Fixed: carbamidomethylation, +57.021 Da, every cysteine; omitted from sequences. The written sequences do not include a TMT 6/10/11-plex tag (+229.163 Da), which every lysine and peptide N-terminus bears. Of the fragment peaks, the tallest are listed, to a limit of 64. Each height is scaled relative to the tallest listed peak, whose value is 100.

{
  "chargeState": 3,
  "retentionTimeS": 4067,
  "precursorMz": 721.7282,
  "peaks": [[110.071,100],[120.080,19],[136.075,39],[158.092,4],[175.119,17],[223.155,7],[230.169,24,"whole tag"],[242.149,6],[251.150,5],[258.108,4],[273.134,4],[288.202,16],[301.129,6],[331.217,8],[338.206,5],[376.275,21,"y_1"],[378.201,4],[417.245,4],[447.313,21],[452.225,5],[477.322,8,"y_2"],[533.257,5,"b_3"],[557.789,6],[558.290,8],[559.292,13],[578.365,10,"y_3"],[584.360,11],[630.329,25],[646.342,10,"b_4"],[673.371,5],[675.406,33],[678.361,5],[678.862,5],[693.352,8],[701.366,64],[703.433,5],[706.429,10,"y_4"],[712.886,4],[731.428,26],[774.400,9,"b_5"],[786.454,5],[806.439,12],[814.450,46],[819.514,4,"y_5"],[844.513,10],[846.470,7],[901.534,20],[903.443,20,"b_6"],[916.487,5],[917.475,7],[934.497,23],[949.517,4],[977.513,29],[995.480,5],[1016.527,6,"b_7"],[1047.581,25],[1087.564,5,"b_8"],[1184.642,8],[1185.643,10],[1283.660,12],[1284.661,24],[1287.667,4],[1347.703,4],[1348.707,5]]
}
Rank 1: DMGLQELAEQLQTTK
Match probability: 0.90
Mods: only the fixed ones | Calculated monoisotopic mass: 2162.1659 Da | Intensity explained: 15% | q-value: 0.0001 | Source protein: Apoptosis-associated speck-like protein containing a CARD (Pycard, Q9EPB4) | Order not fixed by the main ion series: D1-G3, E9-Q10
Probably mixed in: EAEAAIYHLQLFEELR, 3+, precursor 721.05. Ions: y_1 175.12, y_2 288.20, y_3 417.25, b_3 559.29, b_4 630.33, y_5 693.35, b_5 701.37, y_6 806.44, b_6 814.45, y_7 934.50, b_7 977.51, y_8 1047.58, y_9 1184.64, y_10 1347.70

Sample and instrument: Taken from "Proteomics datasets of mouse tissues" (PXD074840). Source species: Mus musculus. Sample details: strain: C57BL/6N; sex: male and female mixed in TMT set. The proteins underwent trypsin digestion. Spectra were acquired by HCD fragmentation; the instrument was Orbitrap Exploris 240.